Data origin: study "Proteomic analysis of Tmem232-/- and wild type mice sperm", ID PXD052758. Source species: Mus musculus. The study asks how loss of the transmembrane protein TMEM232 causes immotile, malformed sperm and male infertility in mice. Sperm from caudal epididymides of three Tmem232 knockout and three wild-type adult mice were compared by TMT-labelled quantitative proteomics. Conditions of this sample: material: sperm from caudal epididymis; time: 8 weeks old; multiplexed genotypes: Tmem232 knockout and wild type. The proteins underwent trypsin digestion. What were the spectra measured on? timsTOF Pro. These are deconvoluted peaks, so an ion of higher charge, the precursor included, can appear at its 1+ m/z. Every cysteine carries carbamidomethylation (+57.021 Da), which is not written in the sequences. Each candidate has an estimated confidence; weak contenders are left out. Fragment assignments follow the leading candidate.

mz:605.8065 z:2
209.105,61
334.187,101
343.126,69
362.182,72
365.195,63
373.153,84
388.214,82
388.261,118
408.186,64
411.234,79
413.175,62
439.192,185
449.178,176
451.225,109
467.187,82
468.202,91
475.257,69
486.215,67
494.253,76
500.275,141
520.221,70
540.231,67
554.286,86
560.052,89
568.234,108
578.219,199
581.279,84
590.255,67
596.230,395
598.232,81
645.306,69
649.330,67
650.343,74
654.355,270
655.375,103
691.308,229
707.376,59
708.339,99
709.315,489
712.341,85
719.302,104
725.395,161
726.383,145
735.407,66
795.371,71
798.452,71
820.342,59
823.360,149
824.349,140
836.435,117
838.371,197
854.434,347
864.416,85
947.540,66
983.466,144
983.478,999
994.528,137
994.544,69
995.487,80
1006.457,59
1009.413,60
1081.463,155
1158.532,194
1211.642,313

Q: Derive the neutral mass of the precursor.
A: Using (m/z − 1.00728) × 2, the mass is 1209.598 Da.

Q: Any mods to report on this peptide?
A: No modifications to list.

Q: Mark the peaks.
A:
  388.261 y3
  467.187 internal EEAH
  468.202 b4-H2O
  486.215 b4
  500.275 y4-NH3
  540.231 b5-NH3
  654.355 y5
  707.376 y6-H2O
  725.395 y6
  823.360 b7
  836.435 y7-H2O
  854.434 y7
  983.478 y8

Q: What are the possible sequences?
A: NIEEAHEIQK
Confidence in the match: near certain

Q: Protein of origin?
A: Nesprin-2 (Syne2, Q6ZWQ0), residues 3702 to 3711.